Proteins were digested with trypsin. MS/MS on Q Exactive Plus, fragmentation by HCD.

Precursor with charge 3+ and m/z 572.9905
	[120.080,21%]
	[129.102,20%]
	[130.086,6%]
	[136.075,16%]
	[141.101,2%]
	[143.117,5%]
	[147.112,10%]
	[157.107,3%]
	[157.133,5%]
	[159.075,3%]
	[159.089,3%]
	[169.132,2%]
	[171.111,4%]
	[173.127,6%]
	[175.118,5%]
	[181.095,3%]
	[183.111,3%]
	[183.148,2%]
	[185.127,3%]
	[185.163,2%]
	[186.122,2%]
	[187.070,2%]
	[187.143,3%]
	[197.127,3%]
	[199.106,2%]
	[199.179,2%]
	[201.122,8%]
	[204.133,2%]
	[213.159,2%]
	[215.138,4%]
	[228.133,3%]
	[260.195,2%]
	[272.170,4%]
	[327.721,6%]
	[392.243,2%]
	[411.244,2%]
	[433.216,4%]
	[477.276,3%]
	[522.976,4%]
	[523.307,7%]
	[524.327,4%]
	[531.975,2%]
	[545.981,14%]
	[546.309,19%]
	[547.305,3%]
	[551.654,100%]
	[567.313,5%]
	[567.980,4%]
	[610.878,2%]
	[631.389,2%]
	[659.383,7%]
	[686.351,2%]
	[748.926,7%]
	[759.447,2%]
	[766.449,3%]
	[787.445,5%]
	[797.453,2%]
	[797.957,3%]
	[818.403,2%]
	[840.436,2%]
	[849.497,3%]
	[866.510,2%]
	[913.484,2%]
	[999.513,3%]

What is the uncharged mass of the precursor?
Using (m/z − 1.00728) × 3, the mass is 1715.950 Da.

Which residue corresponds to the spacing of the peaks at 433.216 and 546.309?
The gap amounts to 113.093; the matching residue is leucine or isoleucine (L/I) at residue mass 113.084.

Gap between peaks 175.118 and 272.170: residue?
The residue matching the gap of 97.052 is proline (P), residue mass 97.053.

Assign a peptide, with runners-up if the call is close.
RFEILQM[Oxidation]ELLRPR
Confidence: 0.99

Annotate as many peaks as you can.
120.08 -> Imm-F | 157.11 -> y1-H2O | 175.12 -> y1 | 272.17 -> y2 | 327.72 -> y5²⁺ | 392.24 -> y6²⁺ | 411.24 -> y3-NH3 | 433.22 -> b3 | 524.33 -> y4-NH3 | 546.31 -> b4 | 551.65 -> p-CH4SO³⁺ | 567.31 -> p-NH3³⁺ | 631.39 -> a5 | 659.38 -> b5 | 759.45 -> a6 | 766.45 -> y6-NH3 | 787.45 -> b6 | 913.48 -> y7-NH3

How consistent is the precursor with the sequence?
Since the calculated m/z is 572.9908, the error works out to -0.5 ppm.

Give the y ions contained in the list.
y1, y2, y5 and y6.

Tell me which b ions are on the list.
b3, b4, b5 and b6.

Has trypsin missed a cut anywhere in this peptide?
1, on the C-terminal side of R1.